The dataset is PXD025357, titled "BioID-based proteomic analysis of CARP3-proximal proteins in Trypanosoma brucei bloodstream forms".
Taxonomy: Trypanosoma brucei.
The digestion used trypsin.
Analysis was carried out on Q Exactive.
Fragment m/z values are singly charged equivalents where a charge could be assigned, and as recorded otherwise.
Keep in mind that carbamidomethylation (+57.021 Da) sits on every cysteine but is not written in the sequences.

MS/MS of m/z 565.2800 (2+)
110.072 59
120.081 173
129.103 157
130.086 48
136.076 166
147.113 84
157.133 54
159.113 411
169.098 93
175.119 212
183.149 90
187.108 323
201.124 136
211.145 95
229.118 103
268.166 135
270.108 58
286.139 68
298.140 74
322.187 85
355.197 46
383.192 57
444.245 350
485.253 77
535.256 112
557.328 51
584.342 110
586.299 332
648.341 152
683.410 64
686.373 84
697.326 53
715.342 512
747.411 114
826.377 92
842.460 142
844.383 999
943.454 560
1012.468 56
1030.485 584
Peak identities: 844.38 y6, 1030.49 y8, 943.45 y7, 715.34 y5, 159.11 a2, 586.30 y4, 187.11 b2, 175.12 y1, 120.08 imm F, 136.08 imm Y, 201.12 int. VE-CO, 268.17 b3-H2O, 229.12 int. VE, 169.10 b2-H2O, 826.38 y6-H2O, 322.19 y2, 485.25 y3, 1012.47 y8-H2O, 697.33 y5-H2O
Plausible peptides:
1) VSVEETYFR: very strong, 99%
Chemical formula: C51H76N12O17
Precursor error: +0.3 ppm
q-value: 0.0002